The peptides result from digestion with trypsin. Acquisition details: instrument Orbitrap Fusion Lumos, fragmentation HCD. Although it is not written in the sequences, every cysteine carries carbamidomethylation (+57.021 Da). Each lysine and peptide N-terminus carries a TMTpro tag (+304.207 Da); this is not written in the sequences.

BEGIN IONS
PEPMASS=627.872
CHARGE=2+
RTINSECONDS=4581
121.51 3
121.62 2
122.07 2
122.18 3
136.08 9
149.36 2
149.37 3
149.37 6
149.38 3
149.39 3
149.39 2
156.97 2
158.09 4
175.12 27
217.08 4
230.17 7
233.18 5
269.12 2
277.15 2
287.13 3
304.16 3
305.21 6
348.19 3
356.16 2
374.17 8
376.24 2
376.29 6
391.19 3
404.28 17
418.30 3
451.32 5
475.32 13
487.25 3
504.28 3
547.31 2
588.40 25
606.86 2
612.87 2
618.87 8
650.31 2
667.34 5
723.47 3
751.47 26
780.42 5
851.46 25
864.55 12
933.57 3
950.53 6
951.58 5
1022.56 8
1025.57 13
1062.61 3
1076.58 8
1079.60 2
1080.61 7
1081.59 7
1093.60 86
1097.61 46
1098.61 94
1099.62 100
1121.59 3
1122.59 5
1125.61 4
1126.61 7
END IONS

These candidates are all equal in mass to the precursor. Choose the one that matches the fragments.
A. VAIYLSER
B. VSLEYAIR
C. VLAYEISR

VAIYLSER (A). Series b and y, matched ions: 13 for A, 4 for B and 8 for C.

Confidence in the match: almost certain
Matched peaks:
136.08  Imm-Y
158.09  y1-NH3+
175.12  y1+
287.13  y2-NH3+
304.16  y2+
305.21  whole tag
348.19  internal-AIY
374.17  y3-NH3+
376.29  a1+
391.19  y3+
404.28  b1+
475.32  b2+
487.25  y4-NH3+
504.28  y4+
588.40  b3+
618.87  parent-H2O++
650.31  y5-NH3+
667.34  y5+
723.47  a4+
751.47  b4+
780.42  y6+
851.46  y7+
864.55  b5+
933.57  b6-H2O+
951.58  b6+
1062.61  b7-H2O+